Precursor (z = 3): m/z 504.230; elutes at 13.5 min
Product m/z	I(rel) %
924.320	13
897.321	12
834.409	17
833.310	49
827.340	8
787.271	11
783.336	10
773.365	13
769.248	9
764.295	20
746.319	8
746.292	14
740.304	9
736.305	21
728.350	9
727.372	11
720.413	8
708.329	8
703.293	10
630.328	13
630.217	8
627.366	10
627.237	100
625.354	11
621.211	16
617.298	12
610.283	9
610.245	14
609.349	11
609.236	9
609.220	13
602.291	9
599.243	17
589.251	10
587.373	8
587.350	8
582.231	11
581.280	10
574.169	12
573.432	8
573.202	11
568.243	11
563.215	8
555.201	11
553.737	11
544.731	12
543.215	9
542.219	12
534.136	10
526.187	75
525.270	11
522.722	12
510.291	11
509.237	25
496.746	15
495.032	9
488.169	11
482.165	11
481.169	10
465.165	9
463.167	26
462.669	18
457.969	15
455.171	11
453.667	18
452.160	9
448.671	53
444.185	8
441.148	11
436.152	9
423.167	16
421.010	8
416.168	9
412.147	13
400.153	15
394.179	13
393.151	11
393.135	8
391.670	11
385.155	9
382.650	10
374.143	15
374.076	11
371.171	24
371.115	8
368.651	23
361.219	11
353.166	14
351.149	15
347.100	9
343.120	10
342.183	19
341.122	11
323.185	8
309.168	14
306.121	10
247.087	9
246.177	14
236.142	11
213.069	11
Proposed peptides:
  HGESDTHC[+57.0215]PLMVK, strong
PTMs: carbamidomethylation on C8
Chemical formula: C62H99N19O21S2
Calculated mass: 1509.6704 Da
Bond coverage: 5 of 12
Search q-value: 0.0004
Measured neutral mass: 1509.668 Da
Residues whose order the peaks leave open: H1-D5, P9-M11, V12-K13
Assigned peaks:
246.177,y2
587.350,y5
526.187,b5
627.237,b6
764.295,b7
382.650,b7^2+
924.320,b8
462.669,b8^2+
306.121,b3-H2O
393.151,b4-H2O
609.220,b6-H2O
746.292,b7-H2O
453.667,b8-H2O^2+
599.243,a6
342.183,int PLM
371.171,int C[+57.0215]PL

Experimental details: Digestion protease: trypsin. What were the spectra measured on? timsTOF Pro.